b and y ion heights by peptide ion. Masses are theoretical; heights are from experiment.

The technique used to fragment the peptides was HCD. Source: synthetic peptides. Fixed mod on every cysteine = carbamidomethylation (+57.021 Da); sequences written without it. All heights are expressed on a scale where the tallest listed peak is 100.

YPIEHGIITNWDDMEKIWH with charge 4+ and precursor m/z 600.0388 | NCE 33
peak_mz=156.077; y=100; ann=y1
peak_mz=261.123; y=5; ann=b2
peak_mz=292.171; y=2; ann=y4(2+)
peak_mz=320.658; y=5; ann=b5(2+)
peak_mz=342.156; y=28; ann=y2
peak_mz=349.169; y=7; ann=b6(2+)
peak_mz=405.711; y=4; ann=b7(2+)
peak_mz=422.213; y=6; ann=y6(2+)
peak_mz=455.240; y=13; ann=y3
peak_mz=462.253; y=2; ann=b8(2+)
peak_mz=479.726; y=10; ann=y7(2+)
peak_mz=503.250; y=2; ann=b4
peak_mz=537.240; y=7; ann=y8(2+)
peak_mz=569.798; y=3; ann=b10(2+)
peak_mz=583.335; y=12; ann=y4
peak_mz=630.279; y=15; ann=y9(2+)
peak_mz=632.302; y=8; ann=y15(3+)
peak_mz=640.309; y=3; ann=b5
peak_mz=687.301; y=11; ann=y10(2+)
peak_mz=697.330; y=15; ann=b6
peak_mz=712.378; y=10; ann=y5
peak_mz=713.011; y=3; ann=y17(3+)
peak_mz=737.825; y=20; ann=y11(2+)
peak_mz=745.362; y=18; ann=y18(3+)
peak_mz=777.865; y=3; ann=b13(2+)
peak_mz=794.367; y=9; ann=y12(2+)
peak_mz=810.414; y=15; ann=b7
peak_mz=843.418; y=9; ann=y6
peak_mz=879.419; y=3; ann=y14(2+)
peak_mz=923.499; y=4; ann=b8
peak_mz=947.949; y=4; ann=y15(2+)
peak_mz=958.445; y=9; ann=y7
peak_mz=1073.472; y=14; ann=y8
peak_mz=1138.589; y=2; ann=b10
peak_mz=1259.551; y=6; ann=y9

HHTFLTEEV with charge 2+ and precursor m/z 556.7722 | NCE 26
peak_mz=118.086; y=62; ann=y1
peak_mz=247.129; y=33; ann=y2
peak_mz=275.125; y=33; ann=b2
peak_mz=376.171; y=24; ann=y3
peak_mz=376.173; y=24; ann=b3
peak_mz=433.711; y=50; ann=b7(2+)
peak_mz=498.233; y=29; ann=b8(2+)
peak_mz=523.241; y=25; ann=b4
peak_mz=636.325; y=61; ann=b5
peak_mz=737.372; y=38; ann=y6
peak_mz=737.373; y=38; ann=b6
peak_mz=866.416; y=100; ann=b7

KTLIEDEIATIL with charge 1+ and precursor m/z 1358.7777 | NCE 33
peak_mz=230.150; y=8; ann=b2
peak_mz=245.186; y=2; ann=y2
peak_mz=343.234; y=14; ann=b3
peak_mz=456.318; y=32; ann=b4
peak_mz=585.361; y=41; ann=b5
peak_mz=700.388; y=60; ann=b6
peak_mz=829.430; y=100; ann=b7
peak_mz=942.514; y=96; ann=b8
peak_mz=1013.551; y=67; ann=b9
peak_mz=1114.599; y=54; ann=b10
peak_mz=1227.683; y=29; ann=b11

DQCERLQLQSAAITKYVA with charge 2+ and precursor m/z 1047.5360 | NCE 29
peak_mz=404.123; y=3; ann=b3
peak_mz=480.282; y=16; ann=y4
peak_mz=581.329; y=16; ann=y5
peak_mz=586.280; y=4; ann=b9(2+)
peak_mz=629.796; y=10; ann=b10(2+)
peak_mz=665.314; y=12; ann=b11(2+)
peak_mz=700.833; y=28; ann=b12(2+)
peak_mz=757.375; y=9; ann=b13(2+)
peak_mz=802.351; y=5; ann=b6
peak_mz=807.899; y=16; ann=b14(2+)
peak_mz=871.946; y=8; ann=b15(2+)
peak_mz=930.410; y=13; ann=b7
peak_mz=953.478; y=100; ann=b16(2+)
peak_mz=990.023; y=10; ann=y17(2+)
peak_mz=1003.012; y=77; ann=b17(2+)
peak_mz=1043.494; y=13; ann=b8
peak_mz=1171.552; y=11; ann=b9
peak_mz=1329.622; y=9; ann=b11
peak_mz=1400.659; y=12; ann=b12
peak_mz=1513.743; y=11; ann=b13

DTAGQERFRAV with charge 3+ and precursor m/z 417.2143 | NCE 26
peak_mz=118.086; y=1; ann=y1
peak_mz=189.123; y=1; ann=y2
peak_mz=217.082; y=6; ann=b2
peak_mz=288.119; y=1; ann=b3
peak_mz=324.701; y=1; ann=y5(2+)
peak_mz=345.224; y=1; ann=y3
peak_mz=389.222; y=1; ann=y6(2+)
peak_mz=453.251; y=2; ann=y7(2+)
peak_mz=481.762; y=41; ann=y8(2+)
peak_mz=492.293; y=1; ann=y4
peak_mz=517.281; y=100; ann=y9(2+)
peak_mz=531.260; y=1; ann=b9(2+)
peak_mz=567.804; y=4; ann=y10(2+)

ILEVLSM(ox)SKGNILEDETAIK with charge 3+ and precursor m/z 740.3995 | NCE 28
peak_mz=147.113; y=11; ann=y1
peak_mz=227.175; y=59; ann=b2
peak_mz=260.197; y=9; ann=y2
peak_mz=331.234; y=4; ann=y3
peak_mz=356.218; y=40; ann=b3
peak_mz=432.282; y=4; ann=y4
peak_mz=455.286; y=16; ann=b4
peak_mz=568.370; y=4; ann=b5
peak_mz=594.818; y=6; ann=b11(2+)
peak_mz=676.351; y=12; ann=y6
peak_mz=709.380; y=5; ann=y13(2+)
peak_mz=782.898; y=6; ann=y14(2+)
peak_mz=805.394; y=26; ann=y7
peak_mz=826.414; y=63; ann=y15(2+)
peak_mz=882.956; y=49; ann=y16(2+)
peak_mz=918.478; y=35; ann=y8
peak_mz=932.490; y=49; ann=y17(2+)
peak_mz=980.501; y=5; ann=b18(2+)
peak_mz=997.012; y=100; ann=y18(2+)
peak_mz=1053.554; y=18; ann=y19(2+)
peak_mz=1188.629; y=5; ann=b11
peak_mz=1202.626; y=12; ann=y11

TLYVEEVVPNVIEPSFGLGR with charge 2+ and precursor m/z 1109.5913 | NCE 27
peak_mz=175.119; y=1; ann=y1
peak_mz=215.139; y=3; ann=b2
peak_mz=232.140; y=2; ann=y2
peak_mz=378.202; y=8; ann=b3
peak_mz=402.246; y=2; ann=y4
peak_mz=477.271; y=6; ann=b4
peak_mz=549.314; y=1; ann=y5
peak_mz=606.313; y=5; ann=b5
peak_mz=643.349; y=2; ann=y12(2+)
peak_mz=692.883; y=1; ann=y13(2+)
peak_mz=733.399; y=21; ann=y7
peak_mz=735.356; y=13; ann=b6
peak_mz=834.424; y=22; ann=b7
peak_mz=862.442; y=8; ann=y8
peak_mz=933.493; y=10; ann=b8
peak_mz=975.526; y=7; ann=y9
peak_mz=1030.546; y=1; ann=b9
peak_mz=1074.594; y=2; ann=y10
peak_mz=1144.589; y=1; ann=b10
peak_mz=1188.637; y=2; ann=y11
peak_mz=1243.657; y=2; ann=b11
peak_mz=1285.690; y=100; ann=y12
peak_mz=1384.758; y=19; ann=y13
peak_mz=1483.827; y=5; ann=y14
peak_mz=1612.869; y=3; ann=y15
peak_mz=1741.912; y=3; ann=y16

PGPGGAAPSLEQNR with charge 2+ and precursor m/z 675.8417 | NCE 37
peak_mz=155.081; y=19; ann=b2
peak_mz=175.119; y=9; ann=y1
peak_mz=252.134; y=2; ann=b3
peak_mz=289.162; y=2; ann=y2
peak_mz=309.156; y=9; ann=b4
peak_mz=366.177; y=8; ann=b5
peak_mz=417.220; y=8; ann=y3
peak_mz=422.220; y=7; ann=y7(2+)
peak_mz=437.214; y=10; ann=b6
peak_mz=457.738; y=1; ann=y8(2+)
peak_mz=508.251; y=7; ann=b7
peak_mz=546.263; y=5; ann=y4
peak_mz=598.805; y=9; ann=y12(2+)
peak_mz=627.315; y=2; ann=y13(2+)
peak_mz=659.347; y=3; ann=y5
peak_mz=746.379; y=7; ann=y6
peak_mz=843.432; y=100; ann=y7
peak_mz=914.469; y=34; ann=y8
peak_mz=985.506; y=11; ann=y9
peak_mz=1042.528; y=16; ann=y10
peak_mz=1062.521; y=1; ann=b12
peak_mz=1099.549; y=26; ann=y11
peak_mz=1196.602; y=6; ann=y12
peak_mz=1253.623; y=12; ann=y13

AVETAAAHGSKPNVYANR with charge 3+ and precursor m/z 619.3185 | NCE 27
peak_mz=171.113; y=29; ann=b2
peak_mz=175.119; y=1; ann=y1
peak_mz=300.155; y=6; ann=b3
peak_mz=360.199; y=2; ann=y3
peak_mz=401.203; y=6; ann=b4
peak_mz=417.217; y=12; ann=y7(2+)
peak_mz=472.240; y=3; ann=b5
peak_mz=481.264; y=3; ann=y8(2+)
peak_mz=523.262; y=7; ann=y4
peak_mz=543.277; y=4; ann=b6
peak_mz=553.291; y=14; ann=y10(2+)
peak_mz=614.314; y=5; ann=b7
peak_mz=621.821; y=33; ann=y11(2+)
peak_mz=622.331; y=18; ann=y5
peak_mz=657.339; y=24; ann=y12(2+)
peak_mz=667.347; y=1; ann=b14(2+)
peak_mz=692.858; y=37; ann=y13(2+)
peak_mz=728.376; y=30; ann=y14(2+)
peak_mz=736.374; y=2; ann=y6
peak_mz=751.373; y=3; ann=b8
peak_mz=778.900; y=47; ann=y15(2+)
peak_mz=808.395; y=2; ann=b9
peak_mz=833.426; y=13; ann=y7
peak_mz=843.421; y=100; ann=y16(2+)
peak_mz=892.956; y=2; ann=y17(2+)
peak_mz=895.427; y=2; ann=b10
peak_mz=1048.553; y=1; ann=y9
peak_mz=1105.575; y=4; ann=y10

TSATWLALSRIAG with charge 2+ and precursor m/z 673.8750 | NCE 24
peak_mz=147.076; y=12; ann=y2
peak_mz=189.087; y=13; ann=b2
peak_mz=260.124; y=9; ann=b3
peak_mz=260.160; y=14; ann=y3
peak_mz=361.172; y=26; ann=b4
peak_mz=416.262; y=24; ann=y4
peak_mz=493.793; y=4; ann=y9(2+)
peak_mz=503.294; y=44; ann=y5
peak_mz=544.298; y=98; ann=b10(2+)
peak_mz=547.251; y=16; ann=b5
peak_mz=600.840; y=26; ann=b11(2+)
peak_mz=616.378; y=48; ann=y6
peak_mz=636.359; y=30; ann=b12(2+)
peak_mz=660.335; y=21; ann=b6
peak_mz=687.415; y=100; ann=y7
peak_mz=731.372; y=11; ann=b7
peak_mz=800.499; y=66; ann=y8
peak_mz=844.456; y=9; ann=b8
peak_mz=931.488; y=4; ann=b9
peak_mz=986.578; y=34; ann=y9
peak_mz=1087.589; y=39; ann=b10
peak_mz=1158.663; y=9; ann=y11
peak_mz=1200.674; y=12; ann=b11

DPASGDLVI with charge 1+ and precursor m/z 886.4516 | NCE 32
peak_mz=213.087; y=18; ann=b2
peak_mz=231.170; y=3; ann=y2
peak_mz=284.124; y=36; ann=b3
peak_mz=371.156; y=21; ann=b4
peak_mz=428.178; y=35; ann=b5
peak_mz=543.205; y=85; ann=b6
peak_mz=656.289; y=100; ann=b7
peak_mz=755.357; y=37; ann=b8

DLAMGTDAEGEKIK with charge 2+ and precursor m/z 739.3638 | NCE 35
peak_mz=147.113; y=47; ann=y1
peak_mz=229.118; y=100; ann=b2
peak_mz=260.197; y=30; ann=y2
peak_mz=300.155; y=59; ann=b3
peak_mz=388.292; y=12; ann=y3
peak_mz=524.269; y=7; ann=y10(2+)
peak_mz=574.356; y=14; ann=y5
peak_mz=589.790; y=8; ann=y11(2+)
peak_mz=625.308; y=7; ann=y12(2+)
peak_mz=703.398; y=9; ann=y6
peak_mz=774.436; y=16; ann=y7
peak_mz=889.463; y=15; ann=y8
peak_mz=990.510; y=13; ann=y9
peak_mz=1047.532; y=47; ann=y10
peak_mz=1178.572; y=18; ann=y11
peak_mz=1249.609; y=10; ann=y12